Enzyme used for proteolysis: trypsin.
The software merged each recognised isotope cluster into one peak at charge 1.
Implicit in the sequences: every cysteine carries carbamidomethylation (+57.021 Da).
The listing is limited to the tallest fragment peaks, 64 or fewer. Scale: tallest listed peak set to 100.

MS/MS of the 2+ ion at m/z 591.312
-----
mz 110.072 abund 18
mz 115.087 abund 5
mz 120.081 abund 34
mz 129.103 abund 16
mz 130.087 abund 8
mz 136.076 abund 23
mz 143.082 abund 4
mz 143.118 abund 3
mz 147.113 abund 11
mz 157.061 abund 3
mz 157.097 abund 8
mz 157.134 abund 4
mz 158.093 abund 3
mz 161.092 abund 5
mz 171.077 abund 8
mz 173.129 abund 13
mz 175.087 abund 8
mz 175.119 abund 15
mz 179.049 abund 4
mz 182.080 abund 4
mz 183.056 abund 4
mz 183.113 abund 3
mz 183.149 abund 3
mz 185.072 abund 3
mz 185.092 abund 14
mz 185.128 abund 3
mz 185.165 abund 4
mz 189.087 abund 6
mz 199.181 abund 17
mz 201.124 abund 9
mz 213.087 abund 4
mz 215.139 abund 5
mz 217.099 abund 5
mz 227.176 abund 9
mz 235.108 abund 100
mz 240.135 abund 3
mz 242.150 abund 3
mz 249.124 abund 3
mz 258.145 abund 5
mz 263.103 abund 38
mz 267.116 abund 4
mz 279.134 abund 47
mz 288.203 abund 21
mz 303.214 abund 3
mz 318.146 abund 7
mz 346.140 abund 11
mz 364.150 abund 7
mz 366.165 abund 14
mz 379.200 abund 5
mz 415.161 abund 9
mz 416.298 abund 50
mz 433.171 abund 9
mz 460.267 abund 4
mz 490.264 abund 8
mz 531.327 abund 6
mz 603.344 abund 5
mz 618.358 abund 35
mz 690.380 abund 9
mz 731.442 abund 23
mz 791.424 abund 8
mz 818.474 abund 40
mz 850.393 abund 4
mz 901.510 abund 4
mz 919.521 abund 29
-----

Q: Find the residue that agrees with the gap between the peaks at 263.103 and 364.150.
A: Gap of 101.047 observed, consistent with residue mass 101.048 for threonine (T).

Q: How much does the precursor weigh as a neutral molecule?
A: Multiplying (m/z − 1.00728) by 2 gives a neutral mass of 1180.609 Da.

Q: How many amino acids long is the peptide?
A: Its length is 10 residues.

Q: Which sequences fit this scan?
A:
  DFTSISDLRK: 0.99

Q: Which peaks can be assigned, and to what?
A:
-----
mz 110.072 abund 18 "n/a"
mz 115.087 abund 5 "n/a"
mz 120.081 abund 34 "Imm-F"
mz 129.103 abund 16 "y1-H2O"
mz 130.087 abund 8 "y1-NH3"
mz 136.076 abund 23 "n/a"
mz 143.082 abund 4 "n/a"
mz 143.118 abund 3 "n/a"
mz 147.113 abund 11 "y1"
mz 157.061 abund 3 "n/a"
mz 157.097 abund 8 "n/a"
mz 157.134 abund 4 "n/a"
mz 158.093 abund 3 "n/a"
mz 161.092 abund 5 "int. TS-CO"
mz 171.077 abund 8 "int. TS-H2O"
mz 173.129 abund 13 "int. SI-CO"
mz 175.087 abund 8 "n/a"
mz 175.119 abund 15 "n/a"
mz 179.049 abund 4 "n/a"
mz 182.080 abund 4 "n/a"
mz 183.056 abund 4 "n/a"
mz 183.113 abund 3 "int. SI-H2O"
mz 183.149 abund 3 "n/a"
mz 185.072 abund 3 "n/a"
mz 185.092 abund 14 "n/a"
mz 185.128 abund 3 "n/a"
mz 185.165 abund 4 "n/a"
mz 189.087 abund 6 "int. TS"
mz 199.181 abund 17 "n/a"
mz 201.124 abund 9 "int. SI"
mz 213.087 abund 4 "n/a"
mz 215.139 abund 5 "n/a"
mz 217.099 abund 5 "n/a"
mz 227.176 abund 9 "n/a"
mz 235.108 abund 100 "a2"
mz 240.135 abund 3 "n/a"
mz 242.150 abund 3 "n/a"
mz 249.124 abund 3 "int. FT"
mz 258.145 abund 5 "n/a"
mz 263.103 abund 38 "b2"
mz 267.116 abund 4 "n/a"
mz 279.134 abund 47 "n/a"
mz 288.203 abund 21 "n/a"
mz 303.214 abund 3 "y2"
mz 318.146 abund 7 "n/a"
mz 346.140 abund 11 "b3-H2O"
mz 364.150 abund 7 "b3"
mz 366.165 abund 14 "n/a"
mz 379.200 abund 5 "n/a"
mz 415.161 abund 9 "n/a"
mz 416.298 abund 50 "y3"
mz 433.171 abund 9 "b4-H2O"
mz 460.267 abund 4 "y8++"
mz 490.264 abund 8 "n/a"
mz 531.327 abund 6 "y4"
mz 603.344 abund 5 "n/a"
mz 618.358 abund 35 "y5"
mz 690.380 abund 9 "n/a"
mz 731.442 abund 23 "y6"
mz 791.424 abund 8 "n/a"
mz 818.474 abund 40 "y7"
mz 850.393 abund 4 "n/a"
mz 901.510 abund 4 "y8-H2O"
mz 919.521 abund 29 "y8"
-----

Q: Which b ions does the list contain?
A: b2 and b3.

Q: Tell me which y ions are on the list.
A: y1, y2, y3, y4, y5, y6, y7 and y8.

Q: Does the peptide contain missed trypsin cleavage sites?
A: 1 (after R9).